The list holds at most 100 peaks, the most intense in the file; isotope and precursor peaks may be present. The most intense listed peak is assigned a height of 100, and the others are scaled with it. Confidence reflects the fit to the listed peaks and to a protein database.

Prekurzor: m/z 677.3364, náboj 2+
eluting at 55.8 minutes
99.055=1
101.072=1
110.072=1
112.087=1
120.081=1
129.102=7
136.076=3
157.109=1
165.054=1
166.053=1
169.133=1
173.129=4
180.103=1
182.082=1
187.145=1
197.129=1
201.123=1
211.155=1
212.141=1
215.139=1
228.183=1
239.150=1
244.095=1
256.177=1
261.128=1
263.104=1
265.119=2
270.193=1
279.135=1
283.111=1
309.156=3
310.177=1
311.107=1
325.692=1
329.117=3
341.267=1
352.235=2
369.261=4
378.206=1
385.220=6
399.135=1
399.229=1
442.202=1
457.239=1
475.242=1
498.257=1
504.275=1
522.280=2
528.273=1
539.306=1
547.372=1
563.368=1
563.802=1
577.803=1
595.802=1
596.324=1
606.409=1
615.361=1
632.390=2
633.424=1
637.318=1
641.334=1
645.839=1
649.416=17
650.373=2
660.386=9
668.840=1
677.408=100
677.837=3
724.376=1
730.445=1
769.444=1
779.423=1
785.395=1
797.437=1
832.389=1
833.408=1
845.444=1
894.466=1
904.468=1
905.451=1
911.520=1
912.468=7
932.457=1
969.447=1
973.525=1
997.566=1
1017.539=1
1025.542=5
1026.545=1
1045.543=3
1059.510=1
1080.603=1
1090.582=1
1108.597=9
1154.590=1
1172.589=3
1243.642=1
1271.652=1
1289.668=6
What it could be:
#1 RLDHKFDLM(ox)Y, probability 0.99
Modified residues: oxidation on M9
Elemental formula: C61H92N16O17S
Theoretical neutral mass: 1352.6547 Da
Precursor error: +2.6 ppm
Bonds covered: 8 of 9
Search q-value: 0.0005
Measured neutral mass: 1352.658 Da
Ions assigned: 110.07 (immonium H); 112.09 (immonium R-NH3); 120.08 (immonium F); 136.08 (immonium Y); 182.08 (y1); 265.12 (y2-CH4SO); 270.19 (b2); 311.11 (y2-H2O); 325.69 (b5++); 329.12 (y2); 378.21 (y3-CH4SO); 385.22 (b3); 399.23 (b6++); 442.20 (y3); 504.28 (b4-H2O); 522.28 (b4); 577.80 (b9-H2O++); 650.37 (b5); 769.44 (a6); 779.42 (b6-H2O); 797.44 (b6); 832.39 (y6); 894.47 (b7-H2O); 905.45 (y7-CH4SO); 912.47 (b7); 969.45 (y7); 997.57 (a8); 1025.54 (b8); 1026.55 (b8 iso1); 1108.60 (b9-CH4SO); 1154.59 (b9-H2O); 1172.59 (b9)

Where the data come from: This one is from Homo sapiens. Sample conditions: extract: MHC class I immunoprecipitated peptides. Enzyme field: none; sample not digested. Acquisition instrument: orbitrap.